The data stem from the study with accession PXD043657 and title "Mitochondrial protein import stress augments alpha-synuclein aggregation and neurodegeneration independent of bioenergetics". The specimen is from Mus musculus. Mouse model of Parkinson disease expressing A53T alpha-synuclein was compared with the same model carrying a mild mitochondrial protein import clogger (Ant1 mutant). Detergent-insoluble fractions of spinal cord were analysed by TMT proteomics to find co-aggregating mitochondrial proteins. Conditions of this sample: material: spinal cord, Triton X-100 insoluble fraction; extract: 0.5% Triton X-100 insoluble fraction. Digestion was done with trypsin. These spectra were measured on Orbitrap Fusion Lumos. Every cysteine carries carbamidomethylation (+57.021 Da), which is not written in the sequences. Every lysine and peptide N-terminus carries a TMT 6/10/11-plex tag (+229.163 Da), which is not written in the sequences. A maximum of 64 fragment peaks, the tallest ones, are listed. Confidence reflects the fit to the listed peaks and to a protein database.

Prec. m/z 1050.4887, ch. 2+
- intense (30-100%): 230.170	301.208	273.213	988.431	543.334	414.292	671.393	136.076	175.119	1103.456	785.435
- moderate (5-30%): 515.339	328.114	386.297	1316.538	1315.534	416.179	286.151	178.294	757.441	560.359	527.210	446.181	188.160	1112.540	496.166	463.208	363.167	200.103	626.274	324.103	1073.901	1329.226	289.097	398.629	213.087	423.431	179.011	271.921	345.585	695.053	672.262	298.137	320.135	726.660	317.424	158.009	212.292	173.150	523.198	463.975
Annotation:
175.119  y1 +R
463.208  y3 +CQ
626.274  y4 +Y
988.431  y7 +AQY
1103.456  y8 +D
1315.534  y10 +PD
301.208  b1 +A
414.292  b2 +L
543.334  b3 +E
671.393  b4 +Q
785.435  b5 +N
1112.540  b8 +PDD
286.151  y2-NH3
446.181  y3-NH3
273.213  a1
386.297  a2
515.339  a3
757.441  a5
200.103  int. AQ
213.087  int. PD
289.097  int. CQ
324.103  int. YC
328.114  int. PDD
363.167  int. AQY
527.210  int. PDDAQ
136.076  immonium Y
230.170  intact tag
1316.538  y10 13C
Top candidate: ALEQNPDDAQYYCQR - confident, 99%
Modified residues: only the fixed ones
Formula: C86[13C]4H135N24[15N]O31S
Monoisotopic mass: 2098.9581 Da
Explained intensity: 80%
Bond coverage: 10 of 14
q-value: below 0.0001
Protein match: Protein SGT1 homolog (Sugt1, Q9CX34)
Observed mass: 2098.963 Da
Order not fixed by the main ion series: P6-D7, A9-Y11, C13-Q14